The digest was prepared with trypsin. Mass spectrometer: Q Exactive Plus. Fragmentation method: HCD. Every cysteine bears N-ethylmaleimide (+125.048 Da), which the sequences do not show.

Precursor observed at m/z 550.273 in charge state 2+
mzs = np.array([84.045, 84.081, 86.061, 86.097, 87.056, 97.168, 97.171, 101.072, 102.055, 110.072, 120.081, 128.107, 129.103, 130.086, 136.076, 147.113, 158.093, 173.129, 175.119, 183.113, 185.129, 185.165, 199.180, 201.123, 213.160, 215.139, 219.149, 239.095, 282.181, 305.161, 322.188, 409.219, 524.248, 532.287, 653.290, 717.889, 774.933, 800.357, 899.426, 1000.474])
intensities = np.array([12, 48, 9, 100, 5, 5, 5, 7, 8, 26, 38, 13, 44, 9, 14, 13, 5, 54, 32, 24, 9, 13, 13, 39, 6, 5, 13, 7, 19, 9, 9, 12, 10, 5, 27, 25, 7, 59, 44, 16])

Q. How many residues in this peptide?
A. Its length is 9 residues.

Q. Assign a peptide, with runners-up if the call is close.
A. VTVFEDSFR (very strong, 99%)

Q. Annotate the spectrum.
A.
175.12 y1
322.19 y2
409.22 y3
524.25 y4
653.29 y5
800.36 y6
899.43 y7
1000.47 y8
201.12 b2
158.09 y1-NH3
305.16 y2-NH3
183.11 b2-H2O
282.18 b3-H2O
173.13 a2
84.05 imm E-H2O
102.06 imm E
120.08 imm F

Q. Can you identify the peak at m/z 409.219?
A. m/z 409.219 represents y3, namely the last 3 residues (SFR), charge 1+.

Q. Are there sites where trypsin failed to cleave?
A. The peptide contains none.

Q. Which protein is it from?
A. HECT-type E3 ubiquitin transferase (HUWE1, X2JF73), residues 4801 to 4809.